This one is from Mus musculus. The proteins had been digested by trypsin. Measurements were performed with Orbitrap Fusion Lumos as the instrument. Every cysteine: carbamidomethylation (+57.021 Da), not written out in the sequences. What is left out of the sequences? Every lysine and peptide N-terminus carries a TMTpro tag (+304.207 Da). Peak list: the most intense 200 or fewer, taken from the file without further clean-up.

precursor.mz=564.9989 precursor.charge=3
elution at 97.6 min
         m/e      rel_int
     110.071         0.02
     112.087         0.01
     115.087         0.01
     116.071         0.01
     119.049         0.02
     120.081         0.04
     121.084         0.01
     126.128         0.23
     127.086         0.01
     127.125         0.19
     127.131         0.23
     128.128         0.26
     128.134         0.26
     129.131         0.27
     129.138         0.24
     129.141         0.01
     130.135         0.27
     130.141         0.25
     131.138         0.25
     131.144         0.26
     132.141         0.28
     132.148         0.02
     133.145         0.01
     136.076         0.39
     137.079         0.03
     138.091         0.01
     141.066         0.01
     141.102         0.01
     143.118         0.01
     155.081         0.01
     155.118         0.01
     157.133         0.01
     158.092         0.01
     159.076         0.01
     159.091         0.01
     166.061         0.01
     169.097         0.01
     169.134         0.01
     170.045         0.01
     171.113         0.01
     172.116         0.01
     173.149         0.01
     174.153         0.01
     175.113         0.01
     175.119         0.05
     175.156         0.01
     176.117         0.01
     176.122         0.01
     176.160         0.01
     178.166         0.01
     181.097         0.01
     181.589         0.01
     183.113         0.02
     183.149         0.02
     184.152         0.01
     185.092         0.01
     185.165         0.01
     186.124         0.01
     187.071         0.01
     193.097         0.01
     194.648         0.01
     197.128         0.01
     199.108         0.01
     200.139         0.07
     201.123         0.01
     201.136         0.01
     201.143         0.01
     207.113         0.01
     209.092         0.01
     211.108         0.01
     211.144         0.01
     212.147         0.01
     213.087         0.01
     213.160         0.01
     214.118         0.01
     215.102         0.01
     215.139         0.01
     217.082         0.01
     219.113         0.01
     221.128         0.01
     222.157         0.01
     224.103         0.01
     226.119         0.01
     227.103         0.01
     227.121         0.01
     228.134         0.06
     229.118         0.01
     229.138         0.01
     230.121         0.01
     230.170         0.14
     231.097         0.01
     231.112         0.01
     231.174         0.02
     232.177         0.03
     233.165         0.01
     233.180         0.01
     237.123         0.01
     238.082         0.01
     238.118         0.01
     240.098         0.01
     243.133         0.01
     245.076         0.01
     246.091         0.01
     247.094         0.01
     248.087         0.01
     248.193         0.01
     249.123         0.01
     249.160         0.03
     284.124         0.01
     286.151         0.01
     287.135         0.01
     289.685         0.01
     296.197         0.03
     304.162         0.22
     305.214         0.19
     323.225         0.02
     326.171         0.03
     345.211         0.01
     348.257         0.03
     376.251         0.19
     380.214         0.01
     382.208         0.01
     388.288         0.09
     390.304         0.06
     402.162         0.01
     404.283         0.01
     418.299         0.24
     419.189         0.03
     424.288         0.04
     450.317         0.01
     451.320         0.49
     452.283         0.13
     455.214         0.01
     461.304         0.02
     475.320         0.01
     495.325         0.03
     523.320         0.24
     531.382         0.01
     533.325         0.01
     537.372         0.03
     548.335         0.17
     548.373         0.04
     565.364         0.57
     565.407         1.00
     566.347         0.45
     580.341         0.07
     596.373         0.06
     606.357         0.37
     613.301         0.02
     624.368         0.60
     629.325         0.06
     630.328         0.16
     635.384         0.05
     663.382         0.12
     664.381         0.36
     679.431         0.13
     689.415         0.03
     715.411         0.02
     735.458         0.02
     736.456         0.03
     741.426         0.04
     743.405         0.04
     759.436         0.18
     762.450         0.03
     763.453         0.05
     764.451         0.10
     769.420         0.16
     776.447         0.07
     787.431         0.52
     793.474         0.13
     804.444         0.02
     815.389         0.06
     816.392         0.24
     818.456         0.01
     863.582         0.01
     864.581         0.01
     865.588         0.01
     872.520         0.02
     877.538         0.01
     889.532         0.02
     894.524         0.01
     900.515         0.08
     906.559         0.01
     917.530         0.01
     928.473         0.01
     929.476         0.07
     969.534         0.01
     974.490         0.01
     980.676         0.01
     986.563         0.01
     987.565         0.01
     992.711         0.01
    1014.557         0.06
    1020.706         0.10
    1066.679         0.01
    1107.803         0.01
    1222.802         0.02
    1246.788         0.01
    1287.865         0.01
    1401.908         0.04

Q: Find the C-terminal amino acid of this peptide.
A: K, that is, lysine.

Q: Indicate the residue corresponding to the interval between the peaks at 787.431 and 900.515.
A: The interval measures 113.084 and matches leucine or isoleucine (L/I), residue mass 113.084.

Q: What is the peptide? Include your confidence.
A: AFTYINLDK (99%)

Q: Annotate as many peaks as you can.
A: 624.368 b3, 787.431 b4, 451.320 y1, 136.076 immonium Y, 606.357 b3-H2O, 132.141 reporter ion, 130.135 reporter ion, 129.131 reporter ion, 128.128 reporter ion, 128.134 reporter ion, 131.144 reporter ion, 130.141 reporter ion, 131.138 reporter ion, 129.138 reporter ion, 523.320 b2, 126.128 reporter ion, 127.131 reporter ion, 376.251 b1, 127.125 reporter ion, 305.214 whole tag, 759.436 a4, 548.335 y2-H2O, 769.420 b4-H2O, 679.431 y3, 793.474 y4, 900.515 b5, 200.139 internal IN-CO, 776.447 y4-NH3, 1014.557 b6, 228.134 internal IN, 596.373 a3, 120.081 immonium F, 495.325 a2, 348.257 a1, 137.079 immonium Y M+1, 889.532 y5-NH3, 132.148 reporter ion, 872.520 a5, 133.145 reporter ion, 201.123 internal LD-CO, 229.118 internal LD, 906.559 y5, 201.143 internal IN-CO M+1, 229.138 internal IN M+1, 129.141 reporter ion, 121.084 immonium F M+1, 987.565 a6 M+1, 986.563 a6, 231.112 internal FT-H2O, 249.123 internal FT, 221.128 internal FT-CO, 230.121 internal LD M+1
Another precursor seems to contribute: IMNVIGEPIDER, charge 3, m/z 563.98; its peaks: 175.119 y1, 304.162 y2, 419.189 y3, 629.325 y5, 663.382 b3, 762.450 b4, 815.389 y7, 928.473 y8